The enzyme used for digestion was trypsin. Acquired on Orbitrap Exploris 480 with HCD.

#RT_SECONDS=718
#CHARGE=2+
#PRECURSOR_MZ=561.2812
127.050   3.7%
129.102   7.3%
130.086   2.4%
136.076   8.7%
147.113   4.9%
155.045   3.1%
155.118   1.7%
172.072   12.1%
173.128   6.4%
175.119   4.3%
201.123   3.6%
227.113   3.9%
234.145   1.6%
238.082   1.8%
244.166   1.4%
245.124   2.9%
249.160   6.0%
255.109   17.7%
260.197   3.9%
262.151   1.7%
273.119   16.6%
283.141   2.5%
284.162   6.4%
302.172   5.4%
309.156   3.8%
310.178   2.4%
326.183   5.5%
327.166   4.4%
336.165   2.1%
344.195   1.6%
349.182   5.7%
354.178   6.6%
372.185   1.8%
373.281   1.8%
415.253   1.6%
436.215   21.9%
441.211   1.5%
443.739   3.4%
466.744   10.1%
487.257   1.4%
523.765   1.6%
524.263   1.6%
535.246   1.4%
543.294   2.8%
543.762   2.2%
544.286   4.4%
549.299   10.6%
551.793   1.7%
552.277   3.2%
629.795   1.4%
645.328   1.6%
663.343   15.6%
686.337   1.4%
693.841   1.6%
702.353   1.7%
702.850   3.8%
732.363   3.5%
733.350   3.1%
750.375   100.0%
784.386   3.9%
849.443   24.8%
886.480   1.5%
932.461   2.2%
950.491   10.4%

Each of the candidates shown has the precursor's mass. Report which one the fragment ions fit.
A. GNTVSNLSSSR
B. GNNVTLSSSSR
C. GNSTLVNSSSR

(A)
Counting the matched b and y ions gives 12 for A, 7 for B and 7 for C.

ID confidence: confident, 99%
Marked peaks: b2-NH3 at 155.05, b2 at 172.07, int. TV-CO at 173.13, y1 at 175.12, int. TV at 201.12, a3 at 245.12, b3-H2O at 255.11, y2 at 262.15, b3 at 273.12, a4 at 344.20, y3 at 349.18, b4-H2O at 354.18, b4 at 372.19, y4 at 436.22, b5-H2O at 441.21, y9-H2O^2 at 466.74, y10-H2O^2 at 523.77, y10-NH3^2 at 524.26, y5 at 549.30, prec-H2O^2 at 552.28, y6-H2O at 645.33, y6 at 663.34, y7-H2O at 732.36, y7-NH3 at 733.35, y7 at 750.38, y8 at 849.44, y9 at 950.49